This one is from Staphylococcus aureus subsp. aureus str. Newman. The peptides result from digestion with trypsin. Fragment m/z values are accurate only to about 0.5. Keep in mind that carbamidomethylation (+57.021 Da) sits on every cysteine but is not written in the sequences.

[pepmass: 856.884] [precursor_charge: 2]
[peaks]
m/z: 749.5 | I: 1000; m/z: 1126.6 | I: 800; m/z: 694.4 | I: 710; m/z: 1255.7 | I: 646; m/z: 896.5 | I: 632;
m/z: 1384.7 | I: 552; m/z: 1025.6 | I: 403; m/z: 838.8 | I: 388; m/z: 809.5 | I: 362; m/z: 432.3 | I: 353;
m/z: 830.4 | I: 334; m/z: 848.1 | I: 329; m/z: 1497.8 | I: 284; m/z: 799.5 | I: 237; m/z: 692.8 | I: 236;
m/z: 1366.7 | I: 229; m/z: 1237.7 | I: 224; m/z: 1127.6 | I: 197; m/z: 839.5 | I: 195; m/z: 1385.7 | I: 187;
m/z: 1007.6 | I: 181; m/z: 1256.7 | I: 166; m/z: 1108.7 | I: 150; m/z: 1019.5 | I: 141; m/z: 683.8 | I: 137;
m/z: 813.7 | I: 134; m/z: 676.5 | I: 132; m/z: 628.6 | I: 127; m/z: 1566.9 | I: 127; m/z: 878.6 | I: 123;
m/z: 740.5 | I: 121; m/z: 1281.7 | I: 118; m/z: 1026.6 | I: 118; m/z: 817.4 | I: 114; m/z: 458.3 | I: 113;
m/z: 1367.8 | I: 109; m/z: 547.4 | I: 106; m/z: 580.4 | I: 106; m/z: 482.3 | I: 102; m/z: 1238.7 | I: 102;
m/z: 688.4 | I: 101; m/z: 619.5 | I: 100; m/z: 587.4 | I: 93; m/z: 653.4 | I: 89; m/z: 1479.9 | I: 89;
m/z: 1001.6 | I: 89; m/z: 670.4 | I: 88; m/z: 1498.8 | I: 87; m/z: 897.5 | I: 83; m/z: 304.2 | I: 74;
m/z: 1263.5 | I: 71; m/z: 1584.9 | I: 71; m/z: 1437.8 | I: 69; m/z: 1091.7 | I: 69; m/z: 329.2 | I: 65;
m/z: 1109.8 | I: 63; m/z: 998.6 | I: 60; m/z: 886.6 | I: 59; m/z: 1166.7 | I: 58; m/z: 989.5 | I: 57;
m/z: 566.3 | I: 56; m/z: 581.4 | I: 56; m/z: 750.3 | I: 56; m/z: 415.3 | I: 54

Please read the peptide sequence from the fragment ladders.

A neutral mass of 1711.753 Da follows from the precursor at m/z 856.884 with charge 2+.

The y series is read from the C-terminus and starts from water plus a proton (19.018):
y(n) 432.3: +413.3 = a stretch that the mass alone does not identify
y(n) 547.4: +115.1 = D
y(n) 694.4: +147.0 = F
y(n) 809.5: +115.1 = D
y(n) 896.5: +87.0 = S
y(n) 1025.6: +129.1 = E
y(n) 1126.6: +101.0 = T
y(n) 1255.7: +129.1 = E
y(n) 1384.7: +129.0 = E
y(n) 1497.8: +113.1 = L/I
Between the last y ion and the whole peptide (MH+): 215.0 = a mass that would fit K/Q + S, or N + T

b fragments, read from the N-terminus, starting with one proton (1.007):
b(n) 329.2: +328.2 = a stretch that the mass alone does not identify
b(n) 458.3: +129.1 = E
b(n) 587.4: +129.1 = E
b(n) 688.4: +101.0 = T
b(n) 817.4: +129.0 = E
b(n) 1019.5: +202.1 = a mass that would fit A + M, or D + S, or T + T
b(n) 1166.7: +147.2 = F
b(n) 1281.7: +115.0 = D
b(n) 1437.8: +156.1 = R
b(n) 1566.9: +129.1 = E
Remainder from the last b ion to MH+ minus water: 127.9 = K/Q

Reading, N- to C-terminus: (215.0 Da)LEETESDFDRE(K/Q) (unresolved stretches are given as masses). Leu and Ile weigh the same, so both are written L.

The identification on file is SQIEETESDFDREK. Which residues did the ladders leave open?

SQ accounts for the 215.0 gap (calc. 215.091).
Its calculated mass is 1711.754 Da, and the precursor gives 1711.753.

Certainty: 0.99
What each peak is: 432.3 (y3) | 547.4 (y4) | 694.4 (y5) | 809.5 (y6) | 896.5 (y7) | 1025.6 (y8) | 1126.6 (y9) | 1255.7 (y10) | 628.6 (y10(2+)) | 1384.7 (y11) | 692.8 (y11(2+)) | 1497.8 (y12) | 749.5 (y12(2+)) | 813.7 (y13(2+)) | 329.2 (b3) | 458.3 (b4) | 587.4 (b5) | 688.4 (b6) | 817.4 (b7) | 1019.5 (b9) | 1166.7 (b10) | 1281.7 (b11) | 1437.8 (b12) | 1566.9 (b13) | 415.3 (y3-17) | 676.5 (y5-18) | 1237.7 (y10-18) | 619.5 (y10-18(2+)) | 1366.7 (y11-18) | 740.5 (y12-18(2+)) | 670.4 (b6-18) | 799.5 (b7-18) | 886.6 (b8-18) | 1001.6 (b9-18) | 1263.5 (b11-18) | 848.1 (prec-18(2+)) | 897.5 (y7 M+1) | 1026.6 (y8 M+1) | 1127.6 (y9 M+1) | 1256.7 (y10 M+1) | 1367.8 (y11-18 M+1) | 1385.7 (y11 M+1) | 1498.8 (y12 M+1)